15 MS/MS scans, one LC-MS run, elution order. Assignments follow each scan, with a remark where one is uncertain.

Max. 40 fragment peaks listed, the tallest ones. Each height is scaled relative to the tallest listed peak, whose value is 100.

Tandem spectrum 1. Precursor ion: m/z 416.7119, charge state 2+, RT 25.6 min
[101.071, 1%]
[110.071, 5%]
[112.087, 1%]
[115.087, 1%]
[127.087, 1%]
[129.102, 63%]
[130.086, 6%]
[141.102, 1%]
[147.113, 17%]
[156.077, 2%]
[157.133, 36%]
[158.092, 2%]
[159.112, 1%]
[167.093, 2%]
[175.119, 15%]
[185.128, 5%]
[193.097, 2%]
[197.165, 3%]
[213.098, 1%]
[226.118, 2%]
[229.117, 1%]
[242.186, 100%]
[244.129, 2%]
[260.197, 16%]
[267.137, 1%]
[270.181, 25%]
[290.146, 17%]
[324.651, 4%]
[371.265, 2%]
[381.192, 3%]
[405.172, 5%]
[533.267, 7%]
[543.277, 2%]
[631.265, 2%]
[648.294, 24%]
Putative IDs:
1. AIDKDDR, probability 99%
Assigned peaks: 175.119 -> y(1), 290.146 -> y(2), 405.172 -> y(3), 533.267 -> y(4), 267.137 -> y(4) 2+, 648.294 -> y(5), 324.651 -> y(5) 2+, 381.192 -> y(6) 2+, 185.128 -> b(2), 543.277 -> b(5), 158.092 -> y(1)-NH3, 631.265 -> y(5)-NH3, 157.133 -> a(2), 112.087 -> imm R-NH3

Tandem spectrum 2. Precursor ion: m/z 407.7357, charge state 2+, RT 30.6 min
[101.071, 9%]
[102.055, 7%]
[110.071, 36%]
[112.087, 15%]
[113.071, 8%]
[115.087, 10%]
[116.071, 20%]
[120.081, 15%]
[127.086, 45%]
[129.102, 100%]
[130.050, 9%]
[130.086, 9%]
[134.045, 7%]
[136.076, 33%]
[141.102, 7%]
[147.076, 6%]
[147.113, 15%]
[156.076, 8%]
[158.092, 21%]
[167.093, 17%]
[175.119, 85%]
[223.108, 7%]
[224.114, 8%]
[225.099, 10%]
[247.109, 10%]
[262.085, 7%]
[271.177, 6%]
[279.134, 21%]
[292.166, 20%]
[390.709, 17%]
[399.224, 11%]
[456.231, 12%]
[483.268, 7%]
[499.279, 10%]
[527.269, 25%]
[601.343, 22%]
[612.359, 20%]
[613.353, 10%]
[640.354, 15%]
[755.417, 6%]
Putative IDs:
1. [+57.0215]-RGGQALR, probability 50%
Assigned peaks: 175.119 -> y(1), 601.343 -> y(6), 456.231 -> b(4), 527.269 -> b(5), 640.354 -> b(6), 158.092 -> y(1)-NH3, 271.177 -> y(2)-NH3, 612.359 -> a(6), 399.224 -> precursor-NH3 2+, 101.071 -> imm Q, 112.087 -> imm R-NH3

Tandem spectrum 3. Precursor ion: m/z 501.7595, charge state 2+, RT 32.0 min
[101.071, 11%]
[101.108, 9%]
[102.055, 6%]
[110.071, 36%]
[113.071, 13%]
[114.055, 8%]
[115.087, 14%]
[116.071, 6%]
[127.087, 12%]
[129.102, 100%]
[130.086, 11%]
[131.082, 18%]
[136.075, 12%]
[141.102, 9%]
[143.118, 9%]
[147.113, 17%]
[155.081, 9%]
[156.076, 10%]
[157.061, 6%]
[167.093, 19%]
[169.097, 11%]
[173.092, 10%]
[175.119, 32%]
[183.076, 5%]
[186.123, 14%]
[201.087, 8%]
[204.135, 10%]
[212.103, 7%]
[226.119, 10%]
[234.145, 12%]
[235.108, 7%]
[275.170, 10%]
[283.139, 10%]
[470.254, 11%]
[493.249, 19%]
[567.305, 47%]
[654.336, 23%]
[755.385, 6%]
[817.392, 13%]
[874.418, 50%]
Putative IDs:
1. KGYSPTH[+57.0215]R, probability 70%
Assigned peaks: 175.119 -> y(1), 470.254 -> y(3), 567.305 -> y(4), 654.336 -> y(5), 817.392 -> y(6), 874.418 -> y(7), 186.123 -> b(2), 169.097 -> b(2)-NH3, 101.108 -> a(1), 493.249 -> precursor-NH3 2+, 110.071 -> imm H, 136.075 -> imm Y

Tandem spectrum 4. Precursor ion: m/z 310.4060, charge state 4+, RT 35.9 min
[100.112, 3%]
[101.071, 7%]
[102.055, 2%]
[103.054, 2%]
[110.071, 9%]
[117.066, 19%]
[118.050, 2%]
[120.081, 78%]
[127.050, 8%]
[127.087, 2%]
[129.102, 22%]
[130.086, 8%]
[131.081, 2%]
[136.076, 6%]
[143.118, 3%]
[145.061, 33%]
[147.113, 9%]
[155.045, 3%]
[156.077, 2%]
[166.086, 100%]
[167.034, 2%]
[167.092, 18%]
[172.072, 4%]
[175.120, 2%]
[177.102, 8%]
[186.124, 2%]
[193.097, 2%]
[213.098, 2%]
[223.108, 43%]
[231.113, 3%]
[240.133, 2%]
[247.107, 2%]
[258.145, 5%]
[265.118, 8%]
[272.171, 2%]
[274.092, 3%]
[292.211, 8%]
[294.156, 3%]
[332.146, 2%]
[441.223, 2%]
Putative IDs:
1. SGNVH[+57.0215]HQFQK, probability 20%
2. SGNVHH[+57.0215]QFQK, probability 20%
The doubt is over which residue is modified.
Assigned peaks (top candidate): 147.113 -> y(1), 441.223 -> y(6) 2+, 145.061 -> b(2), 129.102 -> y(1)-H2O, 130.086 -> y(1)-NH3, 258.145 -> y(2)-NH3, 127.050 -> b(2)-H2O, 117.066 -> a(2), 231.113 -> a(3), 101.071 -> imm Q, 110.071 -> imm H, 120.081 -> imm F

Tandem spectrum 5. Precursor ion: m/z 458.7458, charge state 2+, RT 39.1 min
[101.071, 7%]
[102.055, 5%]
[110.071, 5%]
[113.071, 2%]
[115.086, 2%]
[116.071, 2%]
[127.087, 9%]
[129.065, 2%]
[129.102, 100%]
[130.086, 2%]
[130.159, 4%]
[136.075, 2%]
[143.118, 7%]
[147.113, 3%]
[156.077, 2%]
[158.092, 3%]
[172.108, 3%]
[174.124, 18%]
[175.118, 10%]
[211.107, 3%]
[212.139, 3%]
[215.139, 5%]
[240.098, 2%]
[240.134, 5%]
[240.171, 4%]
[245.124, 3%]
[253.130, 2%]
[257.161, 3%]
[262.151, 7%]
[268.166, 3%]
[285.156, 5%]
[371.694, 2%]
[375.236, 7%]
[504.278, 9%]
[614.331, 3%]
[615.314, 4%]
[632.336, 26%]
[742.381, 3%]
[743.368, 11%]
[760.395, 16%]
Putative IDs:
1. [+57.0215]-LNQEISR, probability 70%
Assigned peaks: 175.118 -> y(1), 262.151 -> y(2), 375.236 -> y(3), 504.278 -> y(4), 632.336 -> y(5), 285.156 -> b(2), 742.381 -> b(6), 158.092 -> y(1)-NH3, 245.124 -> y(2)-NH3, 614.331 -> y(5)-H2O, 615.314 -> y(5)-NH3, 143.118 -> a(1), 257.161 -> a(2), 101.071 -> imm Q, 102.055 -> imm E

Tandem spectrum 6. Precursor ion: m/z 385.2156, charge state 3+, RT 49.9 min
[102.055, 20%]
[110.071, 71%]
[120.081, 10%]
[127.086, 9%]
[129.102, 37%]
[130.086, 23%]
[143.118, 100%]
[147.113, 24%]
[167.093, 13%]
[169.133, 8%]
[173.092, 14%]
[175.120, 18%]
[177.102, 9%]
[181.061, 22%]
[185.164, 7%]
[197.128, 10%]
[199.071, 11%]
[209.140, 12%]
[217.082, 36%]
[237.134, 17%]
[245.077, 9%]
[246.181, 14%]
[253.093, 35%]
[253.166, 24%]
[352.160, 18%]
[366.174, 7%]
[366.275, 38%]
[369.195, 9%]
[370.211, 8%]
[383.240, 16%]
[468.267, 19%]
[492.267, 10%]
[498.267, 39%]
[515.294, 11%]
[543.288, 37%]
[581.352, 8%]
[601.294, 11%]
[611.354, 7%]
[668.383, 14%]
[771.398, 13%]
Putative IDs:
1. [+57.0215]-LRSEIDHVK, probability 70%
2. LRSE[+57.0215]IDHVK, probability 15%
The doubt is over which residue is modified.
Assigned peaks (top candidate): 147.113 -> y(1), 246.181 -> y(2), 383.240 -> y(3), 498.267 -> y(4), 611.354 -> y(5), 492.267 -> y(8) 2+, 543.288 -> b(4), 771.398 -> b(6), 129.102 -> y(1)-H2O, 130.086 -> y(1)-NH3, 143.118 -> a(1), 515.294 -> a(4), 199.071 -> internal-SE-H2O, 209.140 -> internal-HV-CO, 217.082 -> internal-SE, 237.134 -> internal-HV, 253.093 -> internal-DH, 352.160 -> internal-DHV, 102.055 -> imm E, 110.071 -> imm H

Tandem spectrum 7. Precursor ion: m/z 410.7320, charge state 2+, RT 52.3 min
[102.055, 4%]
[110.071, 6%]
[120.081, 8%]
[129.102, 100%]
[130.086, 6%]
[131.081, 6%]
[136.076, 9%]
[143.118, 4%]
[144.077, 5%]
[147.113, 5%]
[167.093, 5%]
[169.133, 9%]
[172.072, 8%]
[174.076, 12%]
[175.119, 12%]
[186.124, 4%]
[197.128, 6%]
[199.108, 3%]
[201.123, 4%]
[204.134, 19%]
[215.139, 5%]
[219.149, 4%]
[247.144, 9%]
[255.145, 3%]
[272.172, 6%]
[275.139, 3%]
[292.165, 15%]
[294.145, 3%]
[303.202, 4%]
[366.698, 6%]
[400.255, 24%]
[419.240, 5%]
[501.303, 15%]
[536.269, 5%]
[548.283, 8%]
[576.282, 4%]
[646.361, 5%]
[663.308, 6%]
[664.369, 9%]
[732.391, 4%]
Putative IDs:
1. [+57.0215]-VYTPVGK, probability 90%
Assigned peaks: 147.113 -> y(1), 204.134 -> y(2), 303.202 -> y(3), 400.255 -> y(4), 501.303 -> y(5), 664.369 -> y(6), 130.086 -> y(1)-NH3, 186.124 -> y(2)-H2O, 646.361 -> y(6)-H2O, 129.102 -> a(1), 292.165 -> a(2), 169.133 -> internal-PV-CO, 197.128 -> internal-PV, 199.108 -> internal-TP, 136.076 -> imm Y

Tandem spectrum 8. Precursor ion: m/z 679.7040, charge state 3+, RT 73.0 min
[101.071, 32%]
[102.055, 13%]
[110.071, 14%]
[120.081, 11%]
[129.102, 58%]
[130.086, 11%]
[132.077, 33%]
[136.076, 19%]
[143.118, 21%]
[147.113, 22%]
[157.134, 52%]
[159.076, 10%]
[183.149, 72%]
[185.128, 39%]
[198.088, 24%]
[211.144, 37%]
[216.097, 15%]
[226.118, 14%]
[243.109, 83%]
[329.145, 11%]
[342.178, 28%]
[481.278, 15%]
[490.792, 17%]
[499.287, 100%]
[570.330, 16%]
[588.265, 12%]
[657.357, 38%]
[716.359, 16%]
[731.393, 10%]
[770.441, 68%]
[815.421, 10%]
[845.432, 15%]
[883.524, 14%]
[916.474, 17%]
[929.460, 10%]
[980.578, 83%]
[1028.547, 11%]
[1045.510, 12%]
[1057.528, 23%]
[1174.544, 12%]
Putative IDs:
1. [+57.0215]-GQVKPSTSSQPILSAPGPTK, probability 70%
Assigned peaks: 147.113 -> y(1), 499.287 -> y(5), 570.330 -> y(6), 657.357 -> y(7), 770.441 -> y(8), 883.524 -> y(9), 980.578 -> y(10), 490.792 -> y(10) 2+, 243.109 -> b(2), 342.178 -> b(3), 1057.528 -> b(10), 129.102 -> y(1)-H2O, 130.086 -> y(1)-NH3, 481.278 -> y(5)-H2O, 159.076 -> internal-SA, 183.149 -> internal-PI-CO, 198.088 -> internal-SQ-H2O, 211.144 -> internal-PI, 216.097 -> internal-SQ, 226.118 -> internal-QP, 588.265 -> internal-PSTSSQ, 101.071 -> imm Q

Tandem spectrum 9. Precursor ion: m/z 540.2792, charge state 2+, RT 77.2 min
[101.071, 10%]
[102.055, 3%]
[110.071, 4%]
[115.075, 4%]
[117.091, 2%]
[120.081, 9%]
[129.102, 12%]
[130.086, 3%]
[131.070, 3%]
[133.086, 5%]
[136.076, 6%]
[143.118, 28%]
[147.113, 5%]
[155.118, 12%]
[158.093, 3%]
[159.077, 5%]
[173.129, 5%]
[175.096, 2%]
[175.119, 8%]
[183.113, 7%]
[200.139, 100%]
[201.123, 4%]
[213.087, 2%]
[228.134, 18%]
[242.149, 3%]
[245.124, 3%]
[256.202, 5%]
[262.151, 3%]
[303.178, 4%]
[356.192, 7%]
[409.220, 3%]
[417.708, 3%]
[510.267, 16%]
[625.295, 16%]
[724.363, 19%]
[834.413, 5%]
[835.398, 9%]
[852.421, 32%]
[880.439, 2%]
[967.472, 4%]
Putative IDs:
1. [+57.0215]-GLQVDTFSR, probability 70%
Assigned peaks: 175.119 -> y(1), 262.151 -> y(2), 409.220 -> y(3), 510.267 -> y(4), 625.295 -> y(5), 724.363 -> y(6), 852.421 -> y(7), 228.134 -> b(2), 356.192 -> b(3), 158.093 -> y(1)-NH3, 245.124 -> y(2)-NH3, 834.413 -> y(7)-H2O, 835.398 -> y(7)-NH3, 417.708 -> y(7)-H2O 2+, 200.139 -> a(2), 242.149 -> internal-LQ, 101.071 -> imm Q, 120.081 -> imm F

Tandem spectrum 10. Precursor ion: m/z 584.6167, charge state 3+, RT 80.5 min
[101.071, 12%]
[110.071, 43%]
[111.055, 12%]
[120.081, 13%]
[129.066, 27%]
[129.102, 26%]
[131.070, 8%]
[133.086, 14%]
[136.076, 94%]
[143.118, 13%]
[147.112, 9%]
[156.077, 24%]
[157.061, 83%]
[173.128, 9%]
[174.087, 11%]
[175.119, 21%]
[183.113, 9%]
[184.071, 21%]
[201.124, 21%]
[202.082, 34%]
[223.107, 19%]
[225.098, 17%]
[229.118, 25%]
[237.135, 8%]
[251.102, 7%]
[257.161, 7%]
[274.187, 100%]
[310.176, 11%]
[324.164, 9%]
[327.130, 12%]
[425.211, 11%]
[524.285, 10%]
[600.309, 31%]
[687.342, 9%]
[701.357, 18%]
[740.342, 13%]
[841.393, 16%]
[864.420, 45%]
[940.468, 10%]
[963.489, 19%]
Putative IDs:
1. [+57.0215]-GSYSLSHVYTPNDVR, probability 70%
Assigned peaks: 175.119 -> y(1), 274.187 -> y(2), 600.309 -> y(5), 701.357 -> y(6), 864.420 -> y(7), 963.489 -> y(8), 202.082 -> b(2), 257.161 -> y(2)-NH3, 184.071 -> b(2)-H2O, 174.087 -> a(2), 173.128 -> internal-SL-CO, 183.113 -> internal-SL-H2O, 201.124 -> internal-SL, 223.107 -> internal-SY-CO, 225.098 -> internal-SH, 237.135 -> internal-HV, 251.102 -> internal-SY, 324.164 -> internal-SHV, 327.130 -> internal-PND, 425.211 -> internal-SLSH, 110.071 -> imm H, 136.076 -> imm Y

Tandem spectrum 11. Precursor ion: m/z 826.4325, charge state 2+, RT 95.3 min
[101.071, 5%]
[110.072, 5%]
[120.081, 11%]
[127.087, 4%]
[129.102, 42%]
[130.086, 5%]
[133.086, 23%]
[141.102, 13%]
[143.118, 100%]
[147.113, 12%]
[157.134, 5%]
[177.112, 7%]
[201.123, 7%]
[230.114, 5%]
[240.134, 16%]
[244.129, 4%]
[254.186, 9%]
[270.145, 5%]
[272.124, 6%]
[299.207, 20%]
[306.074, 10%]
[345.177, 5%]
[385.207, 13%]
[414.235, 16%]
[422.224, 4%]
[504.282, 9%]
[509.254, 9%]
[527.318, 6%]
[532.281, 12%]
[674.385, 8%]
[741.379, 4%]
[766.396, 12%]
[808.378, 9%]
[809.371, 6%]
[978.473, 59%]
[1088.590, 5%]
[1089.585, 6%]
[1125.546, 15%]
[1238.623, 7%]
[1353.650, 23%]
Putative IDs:
1. [+57.0215]-IKDLFPDGSISSSTK, probability 85%
Assigned peaks: 147.113 -> y(1), 422.224 -> y(4), 509.254 -> y(5), 766.396 -> y(8), 978.473 -> y(10), 1125.546 -> y(11), 1238.623 -> y(12), 1353.650 -> y(13), 741.379 -> y(14) 2+, 299.207 -> b(2), 414.235 -> b(3), 527.318 -> b(4), 674.385 -> b(5), 129.102 -> y(1)-H2O, 130.086 -> y(1)-NH3, 143.118 -> a(1), 201.123 -> internal-SI, 244.129 -> internal-KD, 345.177 -> internal-GSIS, 504.282 -> internal-KDLF, 120.081 -> imm F

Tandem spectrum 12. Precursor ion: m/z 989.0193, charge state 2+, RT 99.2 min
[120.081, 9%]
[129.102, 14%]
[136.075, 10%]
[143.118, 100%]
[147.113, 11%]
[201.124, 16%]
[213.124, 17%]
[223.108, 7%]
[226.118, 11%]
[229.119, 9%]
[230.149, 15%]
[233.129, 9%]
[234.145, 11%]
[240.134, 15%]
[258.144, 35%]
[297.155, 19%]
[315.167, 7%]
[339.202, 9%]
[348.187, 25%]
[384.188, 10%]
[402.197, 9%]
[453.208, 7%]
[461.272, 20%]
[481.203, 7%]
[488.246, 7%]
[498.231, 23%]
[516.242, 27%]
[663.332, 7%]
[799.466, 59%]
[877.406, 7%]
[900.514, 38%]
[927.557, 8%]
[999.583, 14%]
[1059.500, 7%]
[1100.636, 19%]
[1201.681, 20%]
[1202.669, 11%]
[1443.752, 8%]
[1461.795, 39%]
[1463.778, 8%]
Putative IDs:
1. [+57.0215]-LSGSNPYTTVTPQIINSK, probability 70%
Assigned peaks: 147.113 -> y(1), 234.145 -> y(2), 348.187 -> y(3), 461.272 -> y(4), 799.466 -> y(7), 900.514 -> y(8), 999.583 -> y(9), 1100.636 -> y(10), 1201.681 -> y(11), 1461.795 -> y(13), 258.144 -> b(2), 315.167 -> b(3), 402.197 -> b(4), 516.242 -> b(5), 877.406 -> b(8), 129.102 -> y(1)-H2O, 240.134 -> b(2)-H2O, 297.155 -> b(3)-H2O, 384.188 -> b(4)-H2O, 498.231 -> b(5)-H2O, 143.118 -> a(1), 230.149 -> a(2), 488.246 -> a(5), 201.124 -> internal-TV, 226.118 -> internal-PQ, 339.202 -> internal-PQI, 663.332 -> internal-PYTTVT, 136.075 -> imm Y

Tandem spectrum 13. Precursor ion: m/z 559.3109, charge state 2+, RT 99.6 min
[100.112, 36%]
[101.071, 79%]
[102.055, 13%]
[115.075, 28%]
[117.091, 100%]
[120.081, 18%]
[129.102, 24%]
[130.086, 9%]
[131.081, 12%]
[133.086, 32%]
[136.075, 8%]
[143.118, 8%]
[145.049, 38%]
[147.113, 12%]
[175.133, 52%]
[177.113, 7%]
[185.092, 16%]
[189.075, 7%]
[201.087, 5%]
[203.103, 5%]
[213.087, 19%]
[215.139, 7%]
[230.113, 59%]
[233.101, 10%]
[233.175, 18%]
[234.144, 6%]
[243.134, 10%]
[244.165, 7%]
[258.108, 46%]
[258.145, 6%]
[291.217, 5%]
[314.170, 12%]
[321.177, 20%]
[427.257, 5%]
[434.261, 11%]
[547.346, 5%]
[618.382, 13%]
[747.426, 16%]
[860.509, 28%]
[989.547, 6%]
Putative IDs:
1. [+57.0215]-AELEALLSSK, probability 80%
Assigned peaks: 147.113 -> y(1), 234.144 -> y(2), 321.177 -> y(3), 434.261 -> y(4), 547.346 -> y(5), 618.382 -> y(6), 747.426 -> y(7), 860.509 -> y(8), 989.547 -> y(9), 258.108 -> b(2), 129.102 -> y(1)-H2O, 130.086 -> y(1)-NH3, 101.071 -> a(1), 230.113 -> a(2), 314.170 -> internal-LEA, 427.257 -> internal-LEAL, 102.055 -> imm E

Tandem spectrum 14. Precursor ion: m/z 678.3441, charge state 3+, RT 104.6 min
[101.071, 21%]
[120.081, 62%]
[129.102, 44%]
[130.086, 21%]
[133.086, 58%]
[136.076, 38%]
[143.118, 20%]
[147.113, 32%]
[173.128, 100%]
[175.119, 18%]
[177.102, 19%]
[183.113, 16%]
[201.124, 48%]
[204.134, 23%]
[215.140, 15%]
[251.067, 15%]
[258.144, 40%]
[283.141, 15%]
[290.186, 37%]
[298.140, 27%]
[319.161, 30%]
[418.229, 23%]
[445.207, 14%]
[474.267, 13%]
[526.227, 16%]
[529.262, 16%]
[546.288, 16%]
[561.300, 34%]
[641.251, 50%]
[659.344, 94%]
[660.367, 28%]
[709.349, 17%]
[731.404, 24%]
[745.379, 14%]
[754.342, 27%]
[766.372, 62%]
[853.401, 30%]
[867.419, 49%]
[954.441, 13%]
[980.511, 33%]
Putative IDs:
1. SLPGQNEDLVLTGYQVD[+57.0215]K, probability 75%
Assigned peaks: 147.113 -> y(1), 319.161 -> y(2), 418.229 -> y(3), 546.288 -> y(4), 709.349 -> y(5), 766.372 -> y(6), 867.419 -> y(7), 980.511 -> y(8), 201.124 -> b(2), 129.102 -> y(1)-H2O, 130.086 -> y(1)-NH3, 529.262 -> y(4)-NH3, 183.113 -> b(2)-H2O, 173.128 -> a(2), 215.140 -> internal-LT, 283.141 -> internal-PGQ, 526.227 -> internal-PGQNE, 641.251 -> internal-PGQNED, 101.071 -> imm Q, 136.076 -> imm Y

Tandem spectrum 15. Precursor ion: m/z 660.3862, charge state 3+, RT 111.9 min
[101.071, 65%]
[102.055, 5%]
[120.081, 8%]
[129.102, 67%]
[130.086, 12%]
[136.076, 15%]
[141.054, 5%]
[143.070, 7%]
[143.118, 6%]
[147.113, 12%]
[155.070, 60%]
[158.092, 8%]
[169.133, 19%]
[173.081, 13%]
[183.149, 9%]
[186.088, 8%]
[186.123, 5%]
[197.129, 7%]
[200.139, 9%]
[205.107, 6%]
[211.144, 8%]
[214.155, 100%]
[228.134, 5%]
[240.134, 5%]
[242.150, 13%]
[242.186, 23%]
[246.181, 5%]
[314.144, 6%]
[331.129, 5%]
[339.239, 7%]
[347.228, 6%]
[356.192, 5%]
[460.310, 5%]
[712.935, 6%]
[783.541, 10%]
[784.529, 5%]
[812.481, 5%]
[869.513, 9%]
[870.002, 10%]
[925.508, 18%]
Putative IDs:
1. [+57.0215]-ALNAQGLDVEKPLILTVK, probability 35%
Assigned peaks: 147.113 -> y(1), 246.181 -> y(2), 347.228 -> y(3), 460.310 -> y(4), 783.541 -> y(7), 712.935 -> y(13) 2+, 812.481 -> y(15) 2+, 869.513 -> y(16) 2+, 242.150 -> b(2), 356.192 -> b(3), 129.102 -> y(1)-H2O, 130.086 -> y(1)-NH3, 101.071 -> a(1), 214.155 -> a(2), 158.092 -> internal-NA-CO, 183.149 -> internal-PL-CO, 186.088 -> internal-NA, 200.139 -> internal-LN-CO, 211.144 -> internal-PL, 228.134 -> internal-LN, 314.144 -> internal-NAQ, 339.239 -> internal-KPL, 102.055 -> imm E

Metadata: The sample was prepared from Homo sapiens. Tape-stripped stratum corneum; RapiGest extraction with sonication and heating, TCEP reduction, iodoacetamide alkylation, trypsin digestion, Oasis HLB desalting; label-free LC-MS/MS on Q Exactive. Proteins were cut into peptides with trypsin. Note that the data were acquired on Q Exactive with HCD fragmentation.